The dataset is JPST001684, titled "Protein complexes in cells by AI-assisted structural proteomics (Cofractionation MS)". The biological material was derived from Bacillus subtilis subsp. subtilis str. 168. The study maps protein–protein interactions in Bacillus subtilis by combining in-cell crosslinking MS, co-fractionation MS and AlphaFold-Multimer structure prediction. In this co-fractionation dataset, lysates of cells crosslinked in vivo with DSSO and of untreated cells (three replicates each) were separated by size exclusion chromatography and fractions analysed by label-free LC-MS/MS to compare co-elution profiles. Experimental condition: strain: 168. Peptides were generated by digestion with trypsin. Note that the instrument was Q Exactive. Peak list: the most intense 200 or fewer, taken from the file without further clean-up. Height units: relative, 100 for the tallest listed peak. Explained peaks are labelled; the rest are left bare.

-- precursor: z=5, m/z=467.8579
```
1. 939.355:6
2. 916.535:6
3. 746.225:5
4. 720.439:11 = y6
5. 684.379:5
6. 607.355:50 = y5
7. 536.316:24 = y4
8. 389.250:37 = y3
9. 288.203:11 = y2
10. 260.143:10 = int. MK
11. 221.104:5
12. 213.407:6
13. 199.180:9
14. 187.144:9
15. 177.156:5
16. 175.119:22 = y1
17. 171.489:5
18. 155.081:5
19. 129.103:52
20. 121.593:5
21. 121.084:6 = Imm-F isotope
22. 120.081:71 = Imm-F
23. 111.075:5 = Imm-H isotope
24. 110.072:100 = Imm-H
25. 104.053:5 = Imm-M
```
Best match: QAMKPDTIHTLEHLLAFTIR [0.90]
Calculated mass: 2334.2518 Da
Matched intensity: 74%
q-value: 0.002
From protein: S-ribosylhomocysteine lyase (luxS, O34667)
Residues: 46-65
Precursor neutral mass: 2334.253 Da